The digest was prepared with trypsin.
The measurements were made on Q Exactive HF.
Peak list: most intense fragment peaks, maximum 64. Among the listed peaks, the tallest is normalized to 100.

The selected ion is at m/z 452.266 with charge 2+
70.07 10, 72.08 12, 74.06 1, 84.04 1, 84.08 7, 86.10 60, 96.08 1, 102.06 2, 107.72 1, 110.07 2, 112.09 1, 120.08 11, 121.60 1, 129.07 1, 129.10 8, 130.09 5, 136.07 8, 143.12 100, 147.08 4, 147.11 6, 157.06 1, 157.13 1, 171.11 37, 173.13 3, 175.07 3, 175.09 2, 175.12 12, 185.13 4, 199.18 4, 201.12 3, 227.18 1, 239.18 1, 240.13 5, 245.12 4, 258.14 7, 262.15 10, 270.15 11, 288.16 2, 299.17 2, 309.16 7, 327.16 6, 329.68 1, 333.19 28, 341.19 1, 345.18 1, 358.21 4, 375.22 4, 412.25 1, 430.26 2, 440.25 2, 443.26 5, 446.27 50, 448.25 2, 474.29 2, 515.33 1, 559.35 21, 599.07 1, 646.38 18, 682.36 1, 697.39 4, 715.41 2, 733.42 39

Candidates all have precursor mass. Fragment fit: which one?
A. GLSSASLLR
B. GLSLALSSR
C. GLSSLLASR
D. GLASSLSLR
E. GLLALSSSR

Answer: C
Compare the matched b and y ions: 7 for A, 6 for B, 10 for C, 3 for D and 4 for E.

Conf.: 0.99
Fragment assignments:
| m/z | ion |
|---|---|
| 86.10 | L/I immonium |
| 112.09 | R-NH3 immonium |
| 143.12 | a2 |
| 147.08 | int(SS-CO) |
| 157.06 | int(SS-H2O) |
| 157.13 | int(LA-CO) |
| 171.11 | b2 |
| 173.13 | int(LS-CO) |
| 175.07 | int(SS) |
| 175.12 | y1 |
| 185.13 | int(LA) |
| 199.18 | int(LL-CO) |
| 201.12 | int(LS) |
| 227.18 | int(LL) |
| 240.13 | b3-H2O |
| 245.12 | y2-NH3 |
| 258.14 | b3 |
| 262.15 | y2 |
| 270.15 | int(LSS-H2O) |
| 288.16 | int(LSS) |
| 327.16 | b4-H2O |
| 333.19 | y3 |
| 345.18 | b4 |
| 358.21 | y7-H2O++ |
| 440.25 | b5-H2O |
| 443.26 | p-H2O++ |
| 446.27 | y4 |
| 559.35 | y5 |
| 646.38 | y6 |
| 715.41 | y7-H2O |
| 733.42 | y7 |